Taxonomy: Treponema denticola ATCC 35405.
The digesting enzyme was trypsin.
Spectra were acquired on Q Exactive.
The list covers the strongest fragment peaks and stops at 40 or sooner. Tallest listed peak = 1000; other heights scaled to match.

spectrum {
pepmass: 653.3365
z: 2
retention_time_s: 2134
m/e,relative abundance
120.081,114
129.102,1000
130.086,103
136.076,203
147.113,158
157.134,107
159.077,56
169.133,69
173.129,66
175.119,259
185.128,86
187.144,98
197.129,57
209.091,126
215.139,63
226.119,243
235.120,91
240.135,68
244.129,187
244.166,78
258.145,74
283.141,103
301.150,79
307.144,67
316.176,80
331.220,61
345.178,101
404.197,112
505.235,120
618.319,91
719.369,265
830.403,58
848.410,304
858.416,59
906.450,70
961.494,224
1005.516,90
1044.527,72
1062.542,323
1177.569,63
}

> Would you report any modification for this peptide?
None.

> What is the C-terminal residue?
R, that is, arginine.

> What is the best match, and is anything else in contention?
DKTLETLSGGER
Assignment confidence: confident, 98%

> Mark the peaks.
175.119 y(1), 505.235 y(5), 618.319 y(6), 719.369 y(7), 848.410 y(8), 961.494 y(9), 1062.542 y(10), 244.129 b(2), 345.178 b(3), 301.150 y(6)-NH3^2, 830.403 y(8)-H2O, 1044.527 y(10)-H2O, 226.119 b(2)-H2O, 187.144 int(TL-CO), 197.129 int(TL-H2O), 215.139 int(TL), 240.135 int(LSG-H2O), 258.145 int(LSG)

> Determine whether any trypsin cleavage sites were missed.
After K2; 1 in total.

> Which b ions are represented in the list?
b2 and b3.

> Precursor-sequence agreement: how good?
m/z calculated: 653.3359. Resulting error: +0.9 ppm.

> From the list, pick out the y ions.
y1, y5, y6, y7, y8, y9 and y10.